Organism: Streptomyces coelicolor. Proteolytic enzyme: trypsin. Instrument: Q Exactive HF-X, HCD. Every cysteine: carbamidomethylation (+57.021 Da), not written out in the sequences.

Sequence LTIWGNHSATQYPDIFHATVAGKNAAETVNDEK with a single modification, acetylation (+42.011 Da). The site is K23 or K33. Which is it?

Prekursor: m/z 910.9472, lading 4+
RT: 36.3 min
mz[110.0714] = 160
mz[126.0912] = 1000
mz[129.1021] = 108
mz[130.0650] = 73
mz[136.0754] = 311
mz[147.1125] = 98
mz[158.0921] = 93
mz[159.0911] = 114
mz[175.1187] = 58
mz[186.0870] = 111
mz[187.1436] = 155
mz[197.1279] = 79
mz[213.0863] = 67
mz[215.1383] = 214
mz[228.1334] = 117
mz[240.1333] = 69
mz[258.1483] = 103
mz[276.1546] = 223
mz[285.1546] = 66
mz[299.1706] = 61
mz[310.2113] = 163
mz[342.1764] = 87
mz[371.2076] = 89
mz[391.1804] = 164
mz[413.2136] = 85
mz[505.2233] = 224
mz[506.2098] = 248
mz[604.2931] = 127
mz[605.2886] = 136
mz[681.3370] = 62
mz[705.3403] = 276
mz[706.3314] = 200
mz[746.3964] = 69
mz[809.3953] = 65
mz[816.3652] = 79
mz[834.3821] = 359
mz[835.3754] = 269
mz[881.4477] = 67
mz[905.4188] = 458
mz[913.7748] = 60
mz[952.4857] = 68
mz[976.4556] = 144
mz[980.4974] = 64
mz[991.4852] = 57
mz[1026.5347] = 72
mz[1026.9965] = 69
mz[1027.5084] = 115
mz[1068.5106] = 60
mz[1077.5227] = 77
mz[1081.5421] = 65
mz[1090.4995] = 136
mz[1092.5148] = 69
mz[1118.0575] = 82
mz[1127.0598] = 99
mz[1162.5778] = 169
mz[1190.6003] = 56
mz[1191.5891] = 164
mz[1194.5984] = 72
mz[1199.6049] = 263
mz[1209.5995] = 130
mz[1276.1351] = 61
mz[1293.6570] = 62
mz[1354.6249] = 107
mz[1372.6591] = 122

The modified site is K23, giving LTIWGNHSATQYPDIFHATVAGK(ac)NAAETVNDEK. The modification must be on K23, not on K33, to fit y6 at 705.3403, y7 at 834.3821 and y8 at 905.4188.

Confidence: confident
Fragment assignments:
- immonium H, 110.07
- immonium K(ac)-17, 126.09
- y1-18, 129.10
- immonium Y, 136.08
- y1, 147.11
- internal NA-28, 158.09
- immonium W, 159.09
- internal NA, 186.09
- a2, 187.14
- b2-18, 197.13
- internal PD, 213.09
- b2, 215.14
- internal GK(ac), 228.13
- y2, 276.15
- internal K(ac)N, 285.15
- internal AGK(ac), 299.17
- b3-18, 310.21
- internal GK(ac)N, 342.18
- y3, 391.18
- internal AGK(ac)N, 413.21
- y4, 505.22
- y5, 604.29
- internal PDIFHA, 681.34
- y6, 705.34
- y7-18, 816.37
- y7, 834.38
- y8, 905.42
- y9, 976.46
- b9, 980.50
- b17^2, 991.49
- b18^2, 1027.00
- b19-18^2, 1068.51
- b19^2, 1077.52
- b10, 1081.54
- y10, 1090.50
- b20-18^2, 1118.06
- b20^2, 1127.06
- b21^2, 1162.58
- b11-18, 1191.59
- b11, 1209.60
- b23^2, 1276.14
- b12, 1372.66